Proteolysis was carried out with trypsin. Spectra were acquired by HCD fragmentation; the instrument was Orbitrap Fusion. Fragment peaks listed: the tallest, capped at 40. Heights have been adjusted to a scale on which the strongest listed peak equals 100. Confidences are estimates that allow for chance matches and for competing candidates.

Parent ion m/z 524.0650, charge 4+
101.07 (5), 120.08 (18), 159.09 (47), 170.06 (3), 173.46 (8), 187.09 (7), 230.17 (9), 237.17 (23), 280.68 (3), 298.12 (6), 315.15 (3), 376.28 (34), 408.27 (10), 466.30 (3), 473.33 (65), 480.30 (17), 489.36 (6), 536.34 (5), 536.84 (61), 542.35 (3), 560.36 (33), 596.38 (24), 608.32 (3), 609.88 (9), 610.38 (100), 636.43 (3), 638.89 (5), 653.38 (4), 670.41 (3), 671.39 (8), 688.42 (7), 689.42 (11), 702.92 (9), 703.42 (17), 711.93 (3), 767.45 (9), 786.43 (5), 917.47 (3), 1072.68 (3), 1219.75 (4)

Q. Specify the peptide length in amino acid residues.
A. 12 amino acid residues.

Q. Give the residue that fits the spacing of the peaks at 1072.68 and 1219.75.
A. The gap equals 147.07 and corresponds to phenylalanine (F), which has a residue mass of 147.07.

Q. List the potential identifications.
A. [TMT6plex]-LK[TMT6plex]DGSLFWQSPK[TMT6plex]
Chance of being right: 0.99

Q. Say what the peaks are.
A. b7^2 (610.38); y2 (473.33); b6^2 (536.84); Imm-W (159.09); y1 (376.28); y3 (560.36); y2^2 (237.17); Imm-F (120.08); b8^2 (703.42); b5^2 (480.30); b3^2 (408.27); b9^2 (767.45); whole tag (230.17); y4-17 (671.39); y4 (688.42); Imm-Q (101.07); b7 (1219.75); y3-18 (542.35); b6 (1072.68); internal WQ (315.15); y4-18 (670.41); y3^2 (280.68)

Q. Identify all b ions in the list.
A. b3, b5, b6, b7, b8 and b9.